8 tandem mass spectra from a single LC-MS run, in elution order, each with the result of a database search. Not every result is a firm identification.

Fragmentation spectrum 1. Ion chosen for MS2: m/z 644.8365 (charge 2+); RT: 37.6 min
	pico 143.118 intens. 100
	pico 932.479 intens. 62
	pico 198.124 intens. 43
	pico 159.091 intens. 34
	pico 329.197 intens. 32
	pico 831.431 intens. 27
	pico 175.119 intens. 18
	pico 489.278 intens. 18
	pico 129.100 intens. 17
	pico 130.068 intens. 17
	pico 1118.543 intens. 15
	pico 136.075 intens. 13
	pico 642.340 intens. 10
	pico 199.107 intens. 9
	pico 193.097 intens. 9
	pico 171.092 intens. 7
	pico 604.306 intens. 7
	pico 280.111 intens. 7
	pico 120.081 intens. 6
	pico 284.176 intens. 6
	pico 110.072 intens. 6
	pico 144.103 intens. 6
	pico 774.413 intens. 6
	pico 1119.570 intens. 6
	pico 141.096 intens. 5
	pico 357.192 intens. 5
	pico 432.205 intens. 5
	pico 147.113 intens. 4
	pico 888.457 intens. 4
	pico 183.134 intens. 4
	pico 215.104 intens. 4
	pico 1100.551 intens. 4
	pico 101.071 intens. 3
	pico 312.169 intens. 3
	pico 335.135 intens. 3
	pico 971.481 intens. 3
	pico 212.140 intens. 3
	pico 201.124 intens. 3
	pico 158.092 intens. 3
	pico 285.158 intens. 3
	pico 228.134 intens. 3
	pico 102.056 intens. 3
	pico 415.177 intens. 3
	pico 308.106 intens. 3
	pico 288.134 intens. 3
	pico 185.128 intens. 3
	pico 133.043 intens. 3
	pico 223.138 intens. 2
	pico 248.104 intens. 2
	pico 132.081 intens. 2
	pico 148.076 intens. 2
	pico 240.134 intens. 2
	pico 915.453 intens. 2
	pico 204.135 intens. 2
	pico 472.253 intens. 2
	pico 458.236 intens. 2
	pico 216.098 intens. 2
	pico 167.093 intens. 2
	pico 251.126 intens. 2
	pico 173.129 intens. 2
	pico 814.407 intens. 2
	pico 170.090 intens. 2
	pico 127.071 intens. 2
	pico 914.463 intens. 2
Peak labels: none made
Hits: unknown

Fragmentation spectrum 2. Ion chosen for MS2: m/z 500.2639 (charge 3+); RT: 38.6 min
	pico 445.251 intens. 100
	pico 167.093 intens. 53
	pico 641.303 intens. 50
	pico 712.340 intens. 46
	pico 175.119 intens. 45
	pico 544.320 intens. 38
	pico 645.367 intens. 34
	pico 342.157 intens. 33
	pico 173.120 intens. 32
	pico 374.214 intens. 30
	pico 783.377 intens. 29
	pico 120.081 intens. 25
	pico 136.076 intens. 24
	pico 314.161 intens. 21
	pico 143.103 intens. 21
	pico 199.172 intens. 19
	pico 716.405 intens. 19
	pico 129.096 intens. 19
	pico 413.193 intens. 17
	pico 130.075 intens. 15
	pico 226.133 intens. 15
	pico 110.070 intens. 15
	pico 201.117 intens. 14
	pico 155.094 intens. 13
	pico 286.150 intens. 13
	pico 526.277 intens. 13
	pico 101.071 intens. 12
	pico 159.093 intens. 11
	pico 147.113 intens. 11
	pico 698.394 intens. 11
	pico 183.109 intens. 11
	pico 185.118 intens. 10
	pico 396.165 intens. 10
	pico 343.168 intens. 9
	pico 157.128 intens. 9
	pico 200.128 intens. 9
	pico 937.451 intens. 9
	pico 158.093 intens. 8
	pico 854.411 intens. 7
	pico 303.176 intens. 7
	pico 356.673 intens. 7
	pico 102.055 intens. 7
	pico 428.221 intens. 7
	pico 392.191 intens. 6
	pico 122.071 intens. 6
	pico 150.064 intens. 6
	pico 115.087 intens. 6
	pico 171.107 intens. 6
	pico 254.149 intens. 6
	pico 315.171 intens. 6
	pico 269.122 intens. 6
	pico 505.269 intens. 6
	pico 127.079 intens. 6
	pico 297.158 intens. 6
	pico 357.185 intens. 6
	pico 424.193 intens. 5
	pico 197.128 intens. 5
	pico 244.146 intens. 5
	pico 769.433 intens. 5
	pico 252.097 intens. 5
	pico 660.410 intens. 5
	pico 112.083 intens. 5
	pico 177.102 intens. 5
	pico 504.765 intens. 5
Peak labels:
- y1 +R, 175.119
- y2 +Q, 303.176
- y3 +A, 374.214
- y4 +A, 445.251
- y5 +V, 544.320
- y6 +T, 645.367
- y7 +A, 716.405
- b2 +H(cam)F, 342.157
- b3 +A, 413.193
- b4 +L, 526.277
- b5 +D, 641.303
- b6 +A, 712.340
- b6^2+, 356.673
- b7 +A, 783.377
- b7^2+, 392.191
- b8 +A, 854.411
- y1-NH3, 158.093
- y2-NH3, 286.150
- y3-NH3, 357.185
- y4-NH3, 428.221
- y7-H2O, 698.394
- y8-H2O, 769.433
- b9-H2O, 937.451
- a1, 167.093
- a2, 314.161
- Q immonium, 101.071
- H immonium, 110.070
- F immonium, 120.081
Hits:
* H(cam)FALDAAATVAAQR (prob. 0.50)
* (cam)-HFALDAAATVAAQR (prob. 0.25)
The peaks do not settle the modification site.

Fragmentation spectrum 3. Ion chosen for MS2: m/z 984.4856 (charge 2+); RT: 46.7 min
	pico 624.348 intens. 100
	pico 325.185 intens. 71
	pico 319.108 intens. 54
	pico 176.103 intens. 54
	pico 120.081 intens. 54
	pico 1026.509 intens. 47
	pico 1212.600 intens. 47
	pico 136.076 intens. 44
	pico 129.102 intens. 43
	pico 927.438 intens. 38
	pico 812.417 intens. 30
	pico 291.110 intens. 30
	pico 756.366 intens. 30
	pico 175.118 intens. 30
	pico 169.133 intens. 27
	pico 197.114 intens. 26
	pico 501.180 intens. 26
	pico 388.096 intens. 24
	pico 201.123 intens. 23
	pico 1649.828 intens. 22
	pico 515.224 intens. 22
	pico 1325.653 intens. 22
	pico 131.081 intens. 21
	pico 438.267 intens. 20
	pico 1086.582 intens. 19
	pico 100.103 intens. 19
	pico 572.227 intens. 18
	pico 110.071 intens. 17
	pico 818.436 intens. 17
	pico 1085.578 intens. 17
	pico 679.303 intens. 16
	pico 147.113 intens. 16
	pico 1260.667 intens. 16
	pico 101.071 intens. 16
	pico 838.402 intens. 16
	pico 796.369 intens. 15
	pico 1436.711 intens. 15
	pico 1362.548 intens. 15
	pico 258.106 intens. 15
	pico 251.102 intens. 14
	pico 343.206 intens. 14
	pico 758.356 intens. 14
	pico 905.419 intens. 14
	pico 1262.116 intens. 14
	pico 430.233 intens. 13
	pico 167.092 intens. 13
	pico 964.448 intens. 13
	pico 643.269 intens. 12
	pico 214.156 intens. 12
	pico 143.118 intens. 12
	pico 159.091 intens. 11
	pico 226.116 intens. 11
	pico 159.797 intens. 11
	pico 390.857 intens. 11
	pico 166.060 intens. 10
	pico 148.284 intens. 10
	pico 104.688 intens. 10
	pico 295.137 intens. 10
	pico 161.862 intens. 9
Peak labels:
- y1 +R, 175.118
- y4 +PGT, 430.233
- y6 +PP, 624.348
- y8 +ST, 812.417
- y9 +D, 927.438
- y10 +V, 1026.509
- y11 +W, 1212.600
- y12 +L, 1325.653
- y15 +PVQ, 1649.828
- b2 +(cam)-TC(cam), 319.108
- b4 +PV, 515.224
- b5 +Q, 643.269
- b6 +L, 756.366
- y13-NH3, 1436.711
- a1, 131.081
- a2, 291.110
- internal PVQ, 325.185
- internal PVQL, 438.267
- Q immonium, 101.071
- W immonium, 159.091
Hits:
* (cam)-TC(cam)PVQLWVDSTPPPGTR (prob. 0.85)

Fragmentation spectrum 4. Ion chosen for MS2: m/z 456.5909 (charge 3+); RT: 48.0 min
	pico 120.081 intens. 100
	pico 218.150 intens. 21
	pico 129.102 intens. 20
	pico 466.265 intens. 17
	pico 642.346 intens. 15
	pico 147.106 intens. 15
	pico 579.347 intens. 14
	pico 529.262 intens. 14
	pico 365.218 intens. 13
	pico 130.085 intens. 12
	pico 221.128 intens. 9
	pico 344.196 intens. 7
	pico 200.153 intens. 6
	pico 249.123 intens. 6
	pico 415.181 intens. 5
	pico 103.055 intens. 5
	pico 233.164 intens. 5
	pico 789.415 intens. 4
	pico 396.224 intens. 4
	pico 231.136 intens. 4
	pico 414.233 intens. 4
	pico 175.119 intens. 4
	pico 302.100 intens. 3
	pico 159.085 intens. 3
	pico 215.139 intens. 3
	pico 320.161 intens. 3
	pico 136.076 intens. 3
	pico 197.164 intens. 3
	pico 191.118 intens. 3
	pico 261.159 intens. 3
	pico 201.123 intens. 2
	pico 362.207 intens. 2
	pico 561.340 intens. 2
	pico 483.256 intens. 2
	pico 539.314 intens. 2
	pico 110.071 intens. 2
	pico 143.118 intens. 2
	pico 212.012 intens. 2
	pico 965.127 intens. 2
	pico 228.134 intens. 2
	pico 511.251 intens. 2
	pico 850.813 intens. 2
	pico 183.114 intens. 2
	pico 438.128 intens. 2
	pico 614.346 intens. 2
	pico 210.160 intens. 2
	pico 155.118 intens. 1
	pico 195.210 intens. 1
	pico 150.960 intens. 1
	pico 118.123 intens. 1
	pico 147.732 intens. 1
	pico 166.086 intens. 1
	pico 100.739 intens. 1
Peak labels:
- y2 +AK, 218.150
- y3 +F, 365.218
- y3^2+, 183.114
- y4 +T, 466.265
- y5 +L, 579.347
- b3 +KVE(cam), 414.233
- b4 +D, 529.262
- b5 +L, 642.346
- b6 +F, 789.415
- y1-H2O, 129.102
- y1-NH3, 130.085
- y2-NH3, 201.123
- y5-H2O, 561.340
- b2-H2O, 210.160
- b3-H2O, 396.224
- b4-H2O, 511.251
- internal LT, 215.139
- internal TF-CO, 221.128
- internal LF-CO, 233.164
- internal TF, 249.123
- internal LF, 261.159
- internal E(cam)D, 302.100
- internal TFA, 320.161
- internal FLT-H2O, 344.196
- internal FLT, 362.207
- internal E(cam)DL, 415.181
- F immonium, 120.081
Hits:
* KVE(cam)DLFLTFAK (prob. 0.50)
* (cam)-KVEDLFLTFAK (prob. 0.20)
The peaks do not settle the modification site.

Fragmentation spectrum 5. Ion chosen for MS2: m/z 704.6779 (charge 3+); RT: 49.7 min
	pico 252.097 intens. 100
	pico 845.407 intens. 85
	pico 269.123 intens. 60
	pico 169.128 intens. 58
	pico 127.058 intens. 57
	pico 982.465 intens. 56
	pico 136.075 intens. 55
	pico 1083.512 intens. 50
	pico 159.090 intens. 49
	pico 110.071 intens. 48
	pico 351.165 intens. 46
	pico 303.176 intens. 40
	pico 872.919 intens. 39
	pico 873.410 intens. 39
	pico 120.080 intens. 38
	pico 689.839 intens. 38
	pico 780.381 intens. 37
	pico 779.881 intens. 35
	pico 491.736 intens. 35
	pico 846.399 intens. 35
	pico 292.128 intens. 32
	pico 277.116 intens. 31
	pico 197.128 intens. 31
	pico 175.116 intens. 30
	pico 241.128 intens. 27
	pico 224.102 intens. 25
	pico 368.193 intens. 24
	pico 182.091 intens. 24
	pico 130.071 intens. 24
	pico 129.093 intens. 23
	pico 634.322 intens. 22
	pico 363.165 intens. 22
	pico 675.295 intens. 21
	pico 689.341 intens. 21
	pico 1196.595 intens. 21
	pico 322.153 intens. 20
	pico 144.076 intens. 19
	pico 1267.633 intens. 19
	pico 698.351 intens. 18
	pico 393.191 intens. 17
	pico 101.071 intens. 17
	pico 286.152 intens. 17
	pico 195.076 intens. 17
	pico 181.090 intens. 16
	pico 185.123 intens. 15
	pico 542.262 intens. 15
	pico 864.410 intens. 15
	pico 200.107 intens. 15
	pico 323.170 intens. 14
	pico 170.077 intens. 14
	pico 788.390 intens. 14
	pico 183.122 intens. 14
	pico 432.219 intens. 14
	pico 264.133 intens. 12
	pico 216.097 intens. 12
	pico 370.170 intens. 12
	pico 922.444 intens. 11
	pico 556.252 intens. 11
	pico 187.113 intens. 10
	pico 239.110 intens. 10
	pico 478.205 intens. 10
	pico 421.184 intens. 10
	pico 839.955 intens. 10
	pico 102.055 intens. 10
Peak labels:
- y1 +R, 175.116
- y2 +Q, 303.176
- y3 +E, 432.219
- y5 +NE, 675.295
- y6 +L, 788.390
- y8 +HG, 982.465
- y8^2+, 491.736
- y9 +T, 1083.512
- y9^2+, 542.262
- y10 +L, 1196.595
- y12^2+ +QA, 698.351
- y13^2+ +Y, 779.881
- y14^2+ +W, 872.919
- y15^2+ +V, 922.444
- b2 +(cam)-NP, 269.123
- b3 +V, 368.193
- b10, 1267.633
- b10^2+, 634.322
- y2-NH3, 286.152
- y12-H2O^2+, 689.341
- y12-NH3^2+, 689.839
- y14-NH3^2+, 864.410
- b2-NH3, 252.097
- b3-NH3, 351.165
- a1, 144.076
- a2, 241.128
- internal PV, 197.128
- internal TH, 239.110
- internal YQ-CO, 264.133
- internal YQ, 292.128
- internal YQA, 363.165
- internal WYQ, 478.205
- Q immonium, 101.071
- E immonium, 102.055
- H immonium, 110.071
- Y immonium, 136.075
- W immonium, 159.090
- y13^2+ 13C, 780.381
Hits:
* (cam)-NPVWYQALTHGLNEEQR (prob. 0.50)

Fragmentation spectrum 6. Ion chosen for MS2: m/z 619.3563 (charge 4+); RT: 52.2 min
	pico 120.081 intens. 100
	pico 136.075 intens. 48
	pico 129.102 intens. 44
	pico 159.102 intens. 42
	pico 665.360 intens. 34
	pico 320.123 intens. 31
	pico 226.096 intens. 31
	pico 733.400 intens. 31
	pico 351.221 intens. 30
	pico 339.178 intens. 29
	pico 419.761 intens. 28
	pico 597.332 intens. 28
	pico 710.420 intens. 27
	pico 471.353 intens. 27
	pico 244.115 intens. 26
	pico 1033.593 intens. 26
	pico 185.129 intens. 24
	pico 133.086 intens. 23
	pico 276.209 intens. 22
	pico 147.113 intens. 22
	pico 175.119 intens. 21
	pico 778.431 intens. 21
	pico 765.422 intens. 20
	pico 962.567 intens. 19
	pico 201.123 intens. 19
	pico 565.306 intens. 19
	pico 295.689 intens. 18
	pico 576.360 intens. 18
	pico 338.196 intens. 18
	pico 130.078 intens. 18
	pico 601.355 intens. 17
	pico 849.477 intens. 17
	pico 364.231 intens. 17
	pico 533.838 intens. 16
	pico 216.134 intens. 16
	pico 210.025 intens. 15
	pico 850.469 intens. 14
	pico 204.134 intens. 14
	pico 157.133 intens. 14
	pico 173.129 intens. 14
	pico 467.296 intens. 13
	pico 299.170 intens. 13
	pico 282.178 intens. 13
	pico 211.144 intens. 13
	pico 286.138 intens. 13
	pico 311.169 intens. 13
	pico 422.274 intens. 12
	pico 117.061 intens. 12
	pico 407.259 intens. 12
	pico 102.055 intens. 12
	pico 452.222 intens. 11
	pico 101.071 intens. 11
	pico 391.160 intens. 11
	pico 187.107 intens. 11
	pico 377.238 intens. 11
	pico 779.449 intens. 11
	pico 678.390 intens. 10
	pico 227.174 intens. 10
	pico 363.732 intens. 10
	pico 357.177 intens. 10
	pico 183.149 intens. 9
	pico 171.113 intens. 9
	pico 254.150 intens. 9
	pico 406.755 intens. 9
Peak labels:
- y1 +K, 147.113
- y3 +FK, 422.274
- y6 +GGE, 665.360
- y7 +I, 778.431
- y8 +A, 849.477
- y9 +L, 962.567
- y10 +A, 1033.593
- y14^2+, 733.400
- b5, 597.332
- b5^2+, 299.170
- b6 +I, 710.420
- y1-H2O, 129.102
- a2, 216.134
- internal GDI, 286.138
- internal FGD, 320.123
- internal GDIA, 357.177
- internal GGEF, 391.160
- internal KPQI, 467.296
- Q immonium, 101.071
- E immonium, 102.055
- F immonium, 120.081
Hits:
* (cam)-SVKPQILSVFGDIALAIGGEFKK (prob. 0.50)
* SVK(cam)PQILSVFGDIALAIGGEFKK (prob. 0.25)
The peaks do not settle the modification site.

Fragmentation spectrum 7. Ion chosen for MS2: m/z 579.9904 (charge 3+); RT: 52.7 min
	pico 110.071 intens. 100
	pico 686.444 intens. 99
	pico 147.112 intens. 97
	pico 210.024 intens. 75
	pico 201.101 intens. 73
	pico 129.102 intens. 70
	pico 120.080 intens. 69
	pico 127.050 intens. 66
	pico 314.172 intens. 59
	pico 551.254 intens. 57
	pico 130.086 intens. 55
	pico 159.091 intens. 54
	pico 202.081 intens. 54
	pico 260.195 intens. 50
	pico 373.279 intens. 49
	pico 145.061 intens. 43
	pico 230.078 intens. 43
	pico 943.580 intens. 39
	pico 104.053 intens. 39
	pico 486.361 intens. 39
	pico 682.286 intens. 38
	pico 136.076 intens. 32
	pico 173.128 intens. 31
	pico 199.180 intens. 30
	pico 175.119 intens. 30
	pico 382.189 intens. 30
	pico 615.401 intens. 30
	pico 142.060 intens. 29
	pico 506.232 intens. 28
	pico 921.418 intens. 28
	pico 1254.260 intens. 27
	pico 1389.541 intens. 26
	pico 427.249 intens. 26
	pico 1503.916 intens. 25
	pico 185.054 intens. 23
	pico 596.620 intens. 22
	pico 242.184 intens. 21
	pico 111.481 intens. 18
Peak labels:
- y1 +K, 147.112
- y2 +L, 260.195
- y3 +L, 373.279
- y4 +I, 486.361
- y5 +E, 615.401
- y6 +A, 686.444
- y9 +GSL, 943.580
- b2 +(cam)-DG, 230.078
- b5 +ALH, 551.254
- b6 +M, 682.286
- y1-H2O, 129.102
- y1-NH3, 130.086
- y2-H2O, 242.184
- b9-H2O, 921.418
- a1, 145.061
- a2, 202.081
- internal LAE, 314.172
- internal LHM, 382.189
- M immonium, 104.053
- H immonium, 110.071
Hits:
* (cam)-DGALHMIGSLAEILLK (prob. 0.65)

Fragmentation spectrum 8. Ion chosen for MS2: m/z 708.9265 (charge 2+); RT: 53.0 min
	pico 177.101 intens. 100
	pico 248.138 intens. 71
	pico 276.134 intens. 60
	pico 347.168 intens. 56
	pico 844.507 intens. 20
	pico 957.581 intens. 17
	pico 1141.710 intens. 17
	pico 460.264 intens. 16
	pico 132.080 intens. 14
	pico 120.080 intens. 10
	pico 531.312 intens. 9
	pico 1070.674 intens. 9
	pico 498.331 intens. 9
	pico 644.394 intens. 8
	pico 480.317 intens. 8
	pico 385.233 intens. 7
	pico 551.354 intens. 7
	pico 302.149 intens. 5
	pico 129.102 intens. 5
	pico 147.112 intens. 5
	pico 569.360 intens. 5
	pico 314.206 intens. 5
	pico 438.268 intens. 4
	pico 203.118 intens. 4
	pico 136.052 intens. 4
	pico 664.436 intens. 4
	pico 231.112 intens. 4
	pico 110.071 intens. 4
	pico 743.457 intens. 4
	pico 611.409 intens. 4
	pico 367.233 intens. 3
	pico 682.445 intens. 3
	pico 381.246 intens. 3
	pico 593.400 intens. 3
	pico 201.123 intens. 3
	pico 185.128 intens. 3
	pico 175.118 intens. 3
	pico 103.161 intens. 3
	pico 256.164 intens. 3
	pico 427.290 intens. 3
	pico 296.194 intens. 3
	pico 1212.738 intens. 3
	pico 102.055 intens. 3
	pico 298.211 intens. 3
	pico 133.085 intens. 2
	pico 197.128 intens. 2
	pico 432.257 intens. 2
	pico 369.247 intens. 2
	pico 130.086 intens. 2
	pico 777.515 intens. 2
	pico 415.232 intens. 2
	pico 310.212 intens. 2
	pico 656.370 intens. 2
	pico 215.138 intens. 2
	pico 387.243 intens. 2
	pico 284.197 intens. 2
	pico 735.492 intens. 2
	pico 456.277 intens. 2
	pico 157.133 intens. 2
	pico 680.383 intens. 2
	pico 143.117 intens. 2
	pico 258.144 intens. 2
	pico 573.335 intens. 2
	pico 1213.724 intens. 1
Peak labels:
- y1 +K, 147.112
- y5, 531.312
- y6 +L, 644.394
- y7 +V, 743.457
- y8 +T, 844.507
- y12, 1212.738
- b2 +(cam)-FA, 276.134
- b3 +A, 347.168
- b4 +L, 460.264
- b5 +I, 573.335
- b9, 957.581
- b10 +L, 1070.674
- b11 +A, 1141.710
- y1-H2O, 129.102
- y1-NH3, 130.086
- y2-H2O, 258.144
- b6-H2O, 656.370
- a1, 177.101
- a2, 248.138
- a4, 432.257
- internal AL-CO, 157.133
- internal AL, 185.128
- internal IT-H2O, 197.128
- internal TV, 201.123
- internal IT, 215.138
- internal AAL, 256.164
- internal VLA, 284.197
- internal ITV-H2O, 296.194
- internal ALI, 298.211
- internal ITV, 314.206
- internal AALI, 369.247
- internal LITV, 427.290
- E immonium, 102.055
- F immonium, 120.080
Hits:
* (cam)-FAALITVLALAEK (prob. 0.85)

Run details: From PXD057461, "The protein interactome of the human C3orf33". The sample derives from Homo sapiens. Protein cleavage by trypsin. Measurements were performed with Q Exactive as the instrument.